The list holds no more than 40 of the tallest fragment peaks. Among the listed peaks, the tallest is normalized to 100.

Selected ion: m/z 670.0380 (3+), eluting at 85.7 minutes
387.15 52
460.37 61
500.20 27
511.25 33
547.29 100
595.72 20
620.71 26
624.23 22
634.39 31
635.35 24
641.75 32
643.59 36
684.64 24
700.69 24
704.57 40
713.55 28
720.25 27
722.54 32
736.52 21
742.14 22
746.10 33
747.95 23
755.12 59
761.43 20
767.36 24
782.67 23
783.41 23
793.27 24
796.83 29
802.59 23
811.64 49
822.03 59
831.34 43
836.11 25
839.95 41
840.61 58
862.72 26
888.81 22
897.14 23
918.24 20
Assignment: [Formyl]-TSLGITTVLTMTTLSTIAR
Probability: 35%
Fragment ions: 387.15 = b4, 460.37 = y4, 500.20 = b5, 547.29 = y5, 624.23 = b12²⁺, 704.57 = y13²⁺, 722.54 = b14-H2O²⁺, 755.12 = y14²⁺, 761.43 = y7, 783.41 = b8-H2O, 802.59 = y15-H2O²⁺, 811.64 = y15²⁺, 839.95 = y16²⁺

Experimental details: Organisms in this study: Mus musculus and Rattus norvegicus. Multi-epitope affinity purifications with many antibodies against synaptic proteins, using solubilized mouse brain membranes, were analysed by label-free MS to map trans-synaptic protein networks; IgG and target-knockout APs serve as negative controls. Knockdown of the tetraspanin T178B in cultured neurons tested its role in the Neurexin-T178-PTPR core module. Experimental condition: material: brain membrane fraction; treatment: affinity purification with anti-GBRA1; method: Orbitrap Elite, CID top10. The protein sample was treated with trypsin for digestion. Low-resolution MS/MS; allow 0.5 m/z on fragment masses.